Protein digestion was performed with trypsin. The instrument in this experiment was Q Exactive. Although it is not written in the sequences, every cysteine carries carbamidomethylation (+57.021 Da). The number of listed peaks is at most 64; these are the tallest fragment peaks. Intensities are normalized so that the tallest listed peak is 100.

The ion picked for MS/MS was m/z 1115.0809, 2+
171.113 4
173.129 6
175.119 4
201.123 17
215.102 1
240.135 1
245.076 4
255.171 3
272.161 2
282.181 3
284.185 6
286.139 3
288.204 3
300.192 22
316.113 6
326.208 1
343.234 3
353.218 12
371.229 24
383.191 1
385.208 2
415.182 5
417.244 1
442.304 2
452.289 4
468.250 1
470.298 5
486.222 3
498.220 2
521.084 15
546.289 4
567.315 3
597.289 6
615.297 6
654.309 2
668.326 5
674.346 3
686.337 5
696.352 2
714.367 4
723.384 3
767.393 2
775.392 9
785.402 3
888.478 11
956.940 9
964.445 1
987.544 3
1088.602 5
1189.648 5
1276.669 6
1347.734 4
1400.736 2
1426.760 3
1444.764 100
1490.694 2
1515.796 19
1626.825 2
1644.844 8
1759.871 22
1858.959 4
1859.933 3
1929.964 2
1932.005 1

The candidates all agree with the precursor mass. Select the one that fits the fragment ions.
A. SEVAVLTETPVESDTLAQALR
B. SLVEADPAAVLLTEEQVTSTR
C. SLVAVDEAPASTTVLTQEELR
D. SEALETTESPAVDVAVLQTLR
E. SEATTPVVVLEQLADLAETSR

Candidate C, SLVAVDEAPASTTVLTQEELR. b and y ions matched to peaks: 3 for A, 6 for B, 23 for C, 2 for D and 4 for E.

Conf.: confident
Ions assigned: 175.12 y1, 288.20 y2, 417.24 y3, 546.29 y4, 674.35 y5, 775.39 y6, 888.48 y7, 987.54 y8, 1088.60 y9, 1189.65 y10, 1276.67 y11, 1444.76 y13, 1515.80 y14, 1644.84 y15, 1759.87 y16, 1858.96 y17, 1929.96 y18, 201.12 b2, 300.19 b3, 371.23 b4, 470.30 b5, 714.37 b7, 785.40 b8, 1426.76 y13-H2O, 1626.83 y15-H2O, 282.18 b3-H2O, 353.22 b4-H2O, 452.29 b5-H2O, 567.32 b6-H2O, 696.35 b7-H2O, 767.39 b8-H2O, 173.13 a2, 343.23 a4, 442.30 a5, 171.11 int. VA, 215.10 int. VD, 240.14 int. APA, 245.08 int. DE, 286.14 int. AVD, 316.11 int. DEA, 385.21 int. VAVD, 415.18 int. AVDE